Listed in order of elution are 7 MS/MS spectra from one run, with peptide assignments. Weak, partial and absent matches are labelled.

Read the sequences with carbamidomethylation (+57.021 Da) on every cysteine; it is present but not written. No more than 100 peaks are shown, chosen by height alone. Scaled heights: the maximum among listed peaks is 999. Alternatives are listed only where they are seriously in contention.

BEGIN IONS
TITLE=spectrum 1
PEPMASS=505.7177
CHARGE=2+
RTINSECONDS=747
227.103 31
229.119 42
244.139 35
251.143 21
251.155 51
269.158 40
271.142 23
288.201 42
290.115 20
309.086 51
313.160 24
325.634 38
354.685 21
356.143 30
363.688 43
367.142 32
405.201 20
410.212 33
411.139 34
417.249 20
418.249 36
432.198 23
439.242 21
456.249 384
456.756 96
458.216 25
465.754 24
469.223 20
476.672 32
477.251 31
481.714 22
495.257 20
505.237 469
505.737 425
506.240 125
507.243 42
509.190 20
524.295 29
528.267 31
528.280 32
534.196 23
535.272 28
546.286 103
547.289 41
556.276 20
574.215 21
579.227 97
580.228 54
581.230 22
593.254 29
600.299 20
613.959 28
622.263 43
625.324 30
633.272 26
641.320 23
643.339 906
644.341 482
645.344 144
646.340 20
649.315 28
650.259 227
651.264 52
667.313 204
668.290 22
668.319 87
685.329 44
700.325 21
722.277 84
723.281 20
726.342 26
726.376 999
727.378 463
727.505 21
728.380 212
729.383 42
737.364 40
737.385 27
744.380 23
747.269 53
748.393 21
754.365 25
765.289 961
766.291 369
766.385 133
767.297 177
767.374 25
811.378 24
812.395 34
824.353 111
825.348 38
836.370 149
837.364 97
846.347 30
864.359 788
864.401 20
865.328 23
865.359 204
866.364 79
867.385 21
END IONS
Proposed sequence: RSS[Phospho]PAADVQ
Chance of being right: 0.95
Peak identities:
y2-NH3	229.119
b2	244.139
b5²⁺	290.115
b3-H3PO4	313.160
b6²⁺	325.634
b4-H3PO4	410.212
b3	411.139
b5	579.227
b5 isotope	580.228
b5 2nd isotope	581.230
y6	600.299
b6	650.259
b6 isotope	651.264
b7-H3PO4	667.313
b7-H3PO4 isotope	668.319
b7-H2O	747.269
b7	765.289
b7 isotope	766.291
b8-H3PO4	766.385
b7 2nd isotope	767.297
b8-H2O	846.347
b8	864.359
b8 isotope	865.359
b8 2nd isotope	866.364

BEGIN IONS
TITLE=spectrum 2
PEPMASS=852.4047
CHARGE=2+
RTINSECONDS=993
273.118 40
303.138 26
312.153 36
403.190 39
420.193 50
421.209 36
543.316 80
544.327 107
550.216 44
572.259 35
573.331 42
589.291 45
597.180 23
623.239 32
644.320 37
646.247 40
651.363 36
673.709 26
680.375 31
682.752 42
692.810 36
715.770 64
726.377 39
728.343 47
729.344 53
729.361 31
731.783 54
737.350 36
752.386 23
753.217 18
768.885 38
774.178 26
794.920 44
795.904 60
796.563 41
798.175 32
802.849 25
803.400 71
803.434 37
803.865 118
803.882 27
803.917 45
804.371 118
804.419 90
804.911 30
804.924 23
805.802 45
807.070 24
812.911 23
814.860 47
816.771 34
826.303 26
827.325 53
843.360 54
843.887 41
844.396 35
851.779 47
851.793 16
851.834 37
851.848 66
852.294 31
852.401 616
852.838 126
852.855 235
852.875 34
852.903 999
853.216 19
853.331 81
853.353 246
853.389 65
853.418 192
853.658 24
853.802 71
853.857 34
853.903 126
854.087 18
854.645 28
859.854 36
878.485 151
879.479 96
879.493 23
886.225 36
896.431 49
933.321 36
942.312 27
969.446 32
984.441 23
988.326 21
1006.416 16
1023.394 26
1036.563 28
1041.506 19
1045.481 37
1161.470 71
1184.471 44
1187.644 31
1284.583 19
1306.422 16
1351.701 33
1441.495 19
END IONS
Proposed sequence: PGQHPAAS[Phospho]PTHPSAIR
Chance of being right: 0.99
Peak identities:
b4	420.193
y5	543.316
y6	680.375
y14-H3PO4²⁺	726.377
b8-H3PO4	728.343
p-H3PO4²⁺	803.400
y15²⁺	803.882
p-NH3²⁺	843.887
p-NH3²⁺ isotope	844.396
p²⁺	852.401
y8	878.485
y8 isotope	879.493
b10-H2O	1006.416
y9	1045.481
b11	1161.470
y12	1284.583

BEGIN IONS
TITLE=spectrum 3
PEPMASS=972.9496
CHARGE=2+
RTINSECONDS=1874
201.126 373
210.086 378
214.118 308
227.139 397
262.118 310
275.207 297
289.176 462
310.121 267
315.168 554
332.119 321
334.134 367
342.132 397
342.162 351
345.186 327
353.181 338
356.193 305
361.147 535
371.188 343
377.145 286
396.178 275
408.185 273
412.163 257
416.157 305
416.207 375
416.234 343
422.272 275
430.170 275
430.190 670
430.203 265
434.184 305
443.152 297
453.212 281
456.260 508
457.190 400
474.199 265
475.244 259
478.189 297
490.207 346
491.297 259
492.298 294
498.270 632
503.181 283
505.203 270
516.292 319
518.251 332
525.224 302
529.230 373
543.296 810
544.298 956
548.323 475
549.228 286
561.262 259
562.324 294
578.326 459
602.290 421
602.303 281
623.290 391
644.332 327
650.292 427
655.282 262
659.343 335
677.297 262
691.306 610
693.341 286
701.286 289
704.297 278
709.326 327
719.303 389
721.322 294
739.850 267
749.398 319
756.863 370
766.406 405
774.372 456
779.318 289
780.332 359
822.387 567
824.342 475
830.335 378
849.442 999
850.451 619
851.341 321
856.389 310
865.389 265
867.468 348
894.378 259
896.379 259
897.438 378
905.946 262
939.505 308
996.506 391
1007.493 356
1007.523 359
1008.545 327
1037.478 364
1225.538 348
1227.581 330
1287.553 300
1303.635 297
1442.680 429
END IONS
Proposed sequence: SLVSGASGYSATSTSS[Phospho]FKK
Chance of being right: 0.45
Peak identities:
b2	201.126
y2	275.207
y3	422.272
y4-H3PO4	491.297
y5-H3PO4	578.326
b7	602.303
b8	659.343
y7-H3PO4	766.406
y16-H3PO4²⁺	774.372
b9	822.387
y8-H3PO4	867.468

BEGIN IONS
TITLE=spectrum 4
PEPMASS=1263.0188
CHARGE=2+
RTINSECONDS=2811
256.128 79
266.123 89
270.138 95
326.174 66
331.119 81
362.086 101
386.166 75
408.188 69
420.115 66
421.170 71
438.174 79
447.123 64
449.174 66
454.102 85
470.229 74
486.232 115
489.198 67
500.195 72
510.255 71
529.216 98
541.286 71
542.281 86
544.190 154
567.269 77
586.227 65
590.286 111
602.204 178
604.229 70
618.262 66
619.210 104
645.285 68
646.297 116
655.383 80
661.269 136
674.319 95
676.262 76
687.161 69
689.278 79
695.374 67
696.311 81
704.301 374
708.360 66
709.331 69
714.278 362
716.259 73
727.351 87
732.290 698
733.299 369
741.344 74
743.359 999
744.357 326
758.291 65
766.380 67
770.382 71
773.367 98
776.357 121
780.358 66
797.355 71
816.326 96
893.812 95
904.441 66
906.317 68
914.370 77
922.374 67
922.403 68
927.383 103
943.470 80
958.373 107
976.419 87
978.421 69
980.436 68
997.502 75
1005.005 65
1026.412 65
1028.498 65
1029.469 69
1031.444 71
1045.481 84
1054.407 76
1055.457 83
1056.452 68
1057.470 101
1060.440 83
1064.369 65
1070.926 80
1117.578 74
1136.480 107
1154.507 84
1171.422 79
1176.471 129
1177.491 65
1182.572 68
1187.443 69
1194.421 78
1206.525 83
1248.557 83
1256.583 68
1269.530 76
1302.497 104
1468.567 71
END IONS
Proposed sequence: SCDGAAGLPEVPAESSSS[Phospho]PPGSEVAS
Chance of being right: 0.35
Also possible: SCDGAAGLPEVPAESSS[Phospho]SPPGSEVAS (0.10); SCDGAAGLPEVPAES[Phospho]SSSPPGSEVAS (0.10); SCDGAAGLPEVPAESS[Phospho]SSPPGSEVAS (0.10)
The fragments leave the site open.
Peak identities (first sequence):
b4	420.115
b6-H2O	544.190
internal PPGSEV	567.269
b7	619.210
y7	646.297
a8	704.301
b8-H2O	714.278
b8	732.290
b8 isotope	733.299
y8	743.359
y8 isotope	744.357
b10	958.373
b11	1057.470
b12-H2O	1136.480
b12	1154.507
y12	1171.422
y15	1468.567

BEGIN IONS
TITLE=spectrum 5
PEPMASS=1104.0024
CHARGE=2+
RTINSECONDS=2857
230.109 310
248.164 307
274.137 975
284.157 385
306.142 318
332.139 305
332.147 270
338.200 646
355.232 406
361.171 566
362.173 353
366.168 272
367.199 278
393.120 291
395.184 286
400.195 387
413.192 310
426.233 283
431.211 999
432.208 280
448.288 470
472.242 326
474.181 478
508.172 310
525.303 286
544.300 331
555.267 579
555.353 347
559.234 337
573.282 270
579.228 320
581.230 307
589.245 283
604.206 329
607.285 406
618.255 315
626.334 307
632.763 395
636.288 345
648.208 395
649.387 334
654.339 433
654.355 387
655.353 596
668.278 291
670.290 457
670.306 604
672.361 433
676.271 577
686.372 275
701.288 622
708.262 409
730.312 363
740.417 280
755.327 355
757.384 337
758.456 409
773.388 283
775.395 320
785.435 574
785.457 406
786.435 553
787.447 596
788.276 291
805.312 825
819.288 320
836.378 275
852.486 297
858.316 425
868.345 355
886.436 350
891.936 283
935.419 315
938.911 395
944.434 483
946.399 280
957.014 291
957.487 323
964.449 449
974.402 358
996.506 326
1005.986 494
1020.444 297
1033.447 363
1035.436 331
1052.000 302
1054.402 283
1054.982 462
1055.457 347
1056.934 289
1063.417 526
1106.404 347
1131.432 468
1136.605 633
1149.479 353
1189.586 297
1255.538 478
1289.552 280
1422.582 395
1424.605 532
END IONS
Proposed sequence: VTTEIQLPSQS[Phospho]PVEEQSPAS
Chance of being right: 0.60
Also possible: VTTEIQLPS[Phospho]QSPVEEQSPAS (0.05)
The fragments leave the site open.
Peak identities (first sequence):
y3	274.137
b3-H2O	284.157
y4	361.171
b4	431.211
b5	544.300
b6-H2O	654.339
b6	672.361
b7	785.435
b7 isotope	786.435
y13	1422.582

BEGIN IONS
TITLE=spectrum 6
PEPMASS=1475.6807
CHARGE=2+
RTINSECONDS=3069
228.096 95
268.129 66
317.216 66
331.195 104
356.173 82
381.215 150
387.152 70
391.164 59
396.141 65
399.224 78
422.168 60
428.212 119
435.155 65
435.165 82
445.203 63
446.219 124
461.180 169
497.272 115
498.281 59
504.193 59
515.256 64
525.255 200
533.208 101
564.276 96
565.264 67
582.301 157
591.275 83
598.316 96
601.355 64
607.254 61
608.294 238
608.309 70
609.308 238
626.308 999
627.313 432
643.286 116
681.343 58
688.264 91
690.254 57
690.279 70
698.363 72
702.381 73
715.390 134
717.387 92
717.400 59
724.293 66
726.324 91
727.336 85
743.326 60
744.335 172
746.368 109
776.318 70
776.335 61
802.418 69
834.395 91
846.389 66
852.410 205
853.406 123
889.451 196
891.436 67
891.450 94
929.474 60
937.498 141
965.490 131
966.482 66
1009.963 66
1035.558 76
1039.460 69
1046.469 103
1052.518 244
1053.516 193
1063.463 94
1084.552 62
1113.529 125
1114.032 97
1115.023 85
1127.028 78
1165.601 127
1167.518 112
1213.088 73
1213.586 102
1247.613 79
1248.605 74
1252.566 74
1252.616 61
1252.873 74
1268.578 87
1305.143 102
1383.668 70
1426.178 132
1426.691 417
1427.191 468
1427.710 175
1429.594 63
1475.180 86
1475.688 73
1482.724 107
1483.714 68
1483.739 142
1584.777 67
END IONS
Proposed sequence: SSAISPT[Phospho]PEISSETPGYIYSSNFHAVK with an M+1 precursor
Chance of being right: 0.95
Peak identities:
b3-H2O	228.096
y3	317.216
internal FHA	356.173
b5-H2O	428.212
b5	446.219
b6-H2O	525.255
y5	601.355
b7-H3PO4	626.308
b7-H3PO4 isotope	627.313
internal PEISSE	643.286
y6-NH3	698.363
y6	715.390
b7	724.293
y7	802.418
b9-H3PO4	852.410
b9-H3PO4 isotope	853.406
y8	889.451
y16-H2O²⁺	891.436
b10-H3PO4	965.490
y9	1052.518
y9 isotope	1053.516
b10	1063.463
y20²⁺	1113.529
y20²⁺ isotope	1114.032
y10	1165.601
y22²⁺	1252.566
b13-H3PO4	1268.578
p-H3PO4²⁺	1426.178
p-H3PO4²⁺ isotope	1426.691
p-H3PO4²⁺ 2nd isotope	1427.191
p²⁺	1475.180
p²⁺ isotope	1475.688
y13	1482.724
y13 isotope	1483.739

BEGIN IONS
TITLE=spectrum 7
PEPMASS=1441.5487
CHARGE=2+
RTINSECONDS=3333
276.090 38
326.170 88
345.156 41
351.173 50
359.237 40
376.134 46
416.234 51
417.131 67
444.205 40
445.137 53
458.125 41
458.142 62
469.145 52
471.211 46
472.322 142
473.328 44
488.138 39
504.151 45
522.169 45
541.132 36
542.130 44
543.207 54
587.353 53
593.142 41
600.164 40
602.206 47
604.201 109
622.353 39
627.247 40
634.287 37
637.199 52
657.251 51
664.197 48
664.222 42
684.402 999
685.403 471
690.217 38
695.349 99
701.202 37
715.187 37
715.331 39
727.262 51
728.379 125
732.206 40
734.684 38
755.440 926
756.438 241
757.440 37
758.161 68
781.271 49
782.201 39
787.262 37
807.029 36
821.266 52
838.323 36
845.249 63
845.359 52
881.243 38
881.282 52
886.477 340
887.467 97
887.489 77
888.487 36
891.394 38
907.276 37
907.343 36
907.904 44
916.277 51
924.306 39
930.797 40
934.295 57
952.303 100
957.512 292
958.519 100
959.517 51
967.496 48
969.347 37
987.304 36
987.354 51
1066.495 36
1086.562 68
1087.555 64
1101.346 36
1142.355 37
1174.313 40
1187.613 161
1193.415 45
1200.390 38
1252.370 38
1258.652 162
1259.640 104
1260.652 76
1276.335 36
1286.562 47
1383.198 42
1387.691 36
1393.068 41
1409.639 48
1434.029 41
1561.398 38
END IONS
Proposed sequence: SMMGDDEDACS[Phospho]DTEATEAMAPDILAR
Chance of being right: 0.65
Also possible: SMMGDDEDACSDT[Phospho]EATEAMAPDILAR (0.35)
The fragments leave the site open.
Peak identities (first sequence):
internal PDI	326.170
y3	359.237
y4	472.322
y4 isotope	473.328
b5-H2O	504.151
b5	522.169
y5	587.353
b6	637.199
y6	684.402
y6 isotope	685.403
y7	755.440
y7 isotope	756.438
y7 2nd isotope	757.440
b8	881.282
y8	886.477
a9	924.306
b9-H2O	934.295
b9	952.303
y9	957.512
y9 isotope	958.519
y9 2nd isotope	959.517
y10	1086.562
y11	1187.613
y12	1258.652
y13	1387.691

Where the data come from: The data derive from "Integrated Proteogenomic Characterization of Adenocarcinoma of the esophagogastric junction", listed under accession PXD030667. The sample originates from Homo sapiens. Protease for the digest: trypsin. Note that the instrument was autoflex.